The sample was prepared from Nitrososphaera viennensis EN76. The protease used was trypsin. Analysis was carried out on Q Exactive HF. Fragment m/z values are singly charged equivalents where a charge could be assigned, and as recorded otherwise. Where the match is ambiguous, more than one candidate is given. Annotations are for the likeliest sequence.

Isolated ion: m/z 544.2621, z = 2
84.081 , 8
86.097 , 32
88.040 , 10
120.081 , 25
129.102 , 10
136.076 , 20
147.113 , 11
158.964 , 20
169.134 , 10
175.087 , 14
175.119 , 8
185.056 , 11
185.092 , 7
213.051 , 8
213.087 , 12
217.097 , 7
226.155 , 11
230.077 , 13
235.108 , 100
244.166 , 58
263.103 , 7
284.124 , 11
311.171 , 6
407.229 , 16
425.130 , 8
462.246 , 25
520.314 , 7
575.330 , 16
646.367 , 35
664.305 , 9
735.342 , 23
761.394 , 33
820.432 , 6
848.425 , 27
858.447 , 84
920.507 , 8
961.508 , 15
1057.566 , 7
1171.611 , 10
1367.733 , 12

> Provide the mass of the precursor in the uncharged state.
1086.510 Da, where the mass equals 2 times (m/z − 1.00728).

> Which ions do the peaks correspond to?
175.119 y1 +R
462.246 y3 +TW
575.330 y4 +I
646.367 y5 +A
761.394 y6 +D
858.447 y7 +P
230.077 b2 +DN
213.051 b2-NH3
425.130 b4-NH3
88.040 a1
284.124 int. PDA
86.097 imm. L/I

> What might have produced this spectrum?
DNPDAITWR
Conf.: high
Not ruled out: none found

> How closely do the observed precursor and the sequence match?
The deviation from the calculated m/z of 544.2620 is +0.2 ppm.

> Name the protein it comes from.
Late embryogenesis abundant protein LEA-2 subgroup domain-containing protein (NVIE_013120, A0A060HQV1), residues 135 to 143.

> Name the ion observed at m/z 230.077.
The signal at m/z 230.077 is annotated b2: the first 2 residues (DN), charge 1+.

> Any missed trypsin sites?
None.